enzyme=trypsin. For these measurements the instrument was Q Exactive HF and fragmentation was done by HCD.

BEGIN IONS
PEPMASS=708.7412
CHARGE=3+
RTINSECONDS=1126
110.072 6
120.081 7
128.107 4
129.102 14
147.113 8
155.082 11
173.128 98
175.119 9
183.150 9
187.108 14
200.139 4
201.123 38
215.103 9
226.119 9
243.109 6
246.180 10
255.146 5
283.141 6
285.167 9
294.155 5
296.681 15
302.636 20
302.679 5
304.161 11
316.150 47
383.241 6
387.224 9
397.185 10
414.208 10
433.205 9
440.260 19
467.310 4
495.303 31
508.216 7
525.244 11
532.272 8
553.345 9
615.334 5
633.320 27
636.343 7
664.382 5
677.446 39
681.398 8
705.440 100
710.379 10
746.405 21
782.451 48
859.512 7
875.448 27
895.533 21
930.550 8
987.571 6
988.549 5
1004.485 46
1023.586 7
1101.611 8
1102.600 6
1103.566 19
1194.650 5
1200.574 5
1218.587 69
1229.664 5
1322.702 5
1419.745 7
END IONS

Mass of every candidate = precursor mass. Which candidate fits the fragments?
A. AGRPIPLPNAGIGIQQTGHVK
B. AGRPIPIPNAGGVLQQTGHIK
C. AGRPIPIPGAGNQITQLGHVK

C - AGRPIPIPGAGNQITQLGHVK. Matched b and y fragment ions: 12 for A, 11 for B and 23 for C.

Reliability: secure
Interpreted peaks: [(110.07, "H immonium"), (129.10, "y1-H2O"), (147.11, "y1"), (226.12, "int PGA"), (243.11, "int AGN"), (246.18, "y2"), (283.14, "int PGAG"), (285.17, "b3"), (294.16, "int GHV"), (296.68, "b6^2+"), (383.24, "y3"), (440.26, "y4"), (467.31, "a5"), (495.30, "b5"), (525.24, "int PGAGNQ"), (553.35, "y5"), (615.33, "b13^2+"), (664.38, "y6-NH3"), (677.45, "a7"), (681.40, "y6"), (705.44, "b7"), (710.38, "y14^2+"), (782.45, "y7"), (859.51, "b9"), (895.53, "y8"), (930.55, "b10"), (987.57, "b11"), (1023.59, "y9"), (1101.61, "b12"), (1194.65, "y11"), (1229.66, "b13"), (1322.70, "y13"), (1419.75, "y14")]